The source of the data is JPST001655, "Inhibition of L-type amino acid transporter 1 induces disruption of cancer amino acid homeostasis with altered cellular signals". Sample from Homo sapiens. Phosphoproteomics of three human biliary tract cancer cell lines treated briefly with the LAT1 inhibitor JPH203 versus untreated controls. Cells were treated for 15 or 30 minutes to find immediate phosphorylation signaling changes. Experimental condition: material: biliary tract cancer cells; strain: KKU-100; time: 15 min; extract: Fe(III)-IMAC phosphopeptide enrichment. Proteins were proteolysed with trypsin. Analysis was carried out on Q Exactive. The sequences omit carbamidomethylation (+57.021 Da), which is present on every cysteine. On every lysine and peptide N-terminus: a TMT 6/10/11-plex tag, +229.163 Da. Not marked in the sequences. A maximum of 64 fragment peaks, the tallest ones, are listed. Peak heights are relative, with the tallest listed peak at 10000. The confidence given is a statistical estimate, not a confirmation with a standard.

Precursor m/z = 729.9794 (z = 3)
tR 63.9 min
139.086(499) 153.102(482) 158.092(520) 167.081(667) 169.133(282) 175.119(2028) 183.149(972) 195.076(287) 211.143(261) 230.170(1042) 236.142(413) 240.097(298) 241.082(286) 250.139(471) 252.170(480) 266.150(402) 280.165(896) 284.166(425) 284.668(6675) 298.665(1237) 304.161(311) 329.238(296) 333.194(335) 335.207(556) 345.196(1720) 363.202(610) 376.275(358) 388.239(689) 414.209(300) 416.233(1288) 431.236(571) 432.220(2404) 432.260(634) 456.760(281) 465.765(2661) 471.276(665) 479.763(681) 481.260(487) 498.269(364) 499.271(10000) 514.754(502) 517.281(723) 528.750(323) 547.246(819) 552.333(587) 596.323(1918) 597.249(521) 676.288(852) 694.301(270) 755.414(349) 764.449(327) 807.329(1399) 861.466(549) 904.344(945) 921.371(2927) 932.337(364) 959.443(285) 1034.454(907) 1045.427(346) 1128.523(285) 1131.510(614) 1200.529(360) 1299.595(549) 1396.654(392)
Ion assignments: y1 at 175.119; y2 at 304.161; y3 at 432.220; y4 at 547.246; y5 at 676.288; y6 at 807.329; y7 at 921.371; y8 at 1034.454; y9 at 1131.510; b1 at 345.196; b2 at 416.233; b3 at 597.249; b4 at 694.301; y1-NH3 at 158.092; y3-H2O at 414.209; y7-NH3 at 904.344; y10-H3PO4 at 1200.529; y11-H3PO4 at 1299.595; y12-H3PO4 at 1396.654; b3-H3PO4 at 499.271; b4-H3PO4 at 596.323; b7-H3PO4 at 959.443; a2 at 388.239; int(PI-CO) at 183.149; int(PI) at 211.143; tag ion at 230.170
Shortlist: {"DAT(ph)PPVS(ph)PINMEDQER": 0.99}
PTMs: phosphorylation on T3 and phosphorylation on S7 | Calculated mass: 2186.9159 Da | Mass error: +0.2 ppm | Backbone bonds with an ion: 13 of 15 | Protein match: Transcription factor JunB (JUNB, P17275) | Protein positions: 253-268 | Neutral mass: 2186.916 Da